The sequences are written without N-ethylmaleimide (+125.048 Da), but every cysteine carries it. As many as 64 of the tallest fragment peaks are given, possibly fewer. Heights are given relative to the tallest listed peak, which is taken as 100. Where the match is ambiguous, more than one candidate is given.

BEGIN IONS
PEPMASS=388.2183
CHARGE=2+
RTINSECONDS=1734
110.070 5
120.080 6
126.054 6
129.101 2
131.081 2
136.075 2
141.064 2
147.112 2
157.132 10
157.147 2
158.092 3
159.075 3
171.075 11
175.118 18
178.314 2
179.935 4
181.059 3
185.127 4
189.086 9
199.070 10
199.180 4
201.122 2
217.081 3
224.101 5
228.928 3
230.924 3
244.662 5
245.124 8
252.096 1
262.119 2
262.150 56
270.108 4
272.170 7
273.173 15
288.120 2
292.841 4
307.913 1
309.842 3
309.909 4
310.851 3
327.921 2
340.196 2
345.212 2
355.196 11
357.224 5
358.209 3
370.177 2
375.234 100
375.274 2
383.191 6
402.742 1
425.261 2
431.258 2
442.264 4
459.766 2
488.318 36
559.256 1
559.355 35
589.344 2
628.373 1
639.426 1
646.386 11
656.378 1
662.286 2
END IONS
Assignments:
175.118 → y1 +R
262.150 → y2 +S
375.234 → y3 +L
488.318 → y4 +L
244.662 → y4^2
559.355 → y5 +A
646.386 → y6 +S
217.081 → b2 +ES
288.120 → b3 +A
158.092 → y1-NH3
245.124 → y2-NH3
357.224 → y3-H2O
358.209 → y3-NH3
628.373 → y6-H2O
199.070 → b2-H2O
270.108 → b3-H2O
383.191 → b4-H2O
189.086 → a2
131.081 → internal-SA-CO
141.064 → internal-SA-H2O
157.132 → internal-AL-CO
159.075 → internal-SA
185.127 → internal-AL
201.122 → internal-LS
Potential peptides: {"ESALLSR": "confident"}
Mods: none | Molecular formula: C32H58N10O12 | Calculated mass: 774.4236 Da

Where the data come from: The study covers Yarrowia lipolytica and Rhodotorula toruloides. The sample: strain: IFO0880; material: cells; method: label-free data-dependent acquisition, Orbitrap Fusion Lumos. Digestion was done with trypsin. For these spectra the fragmentation method was HCD.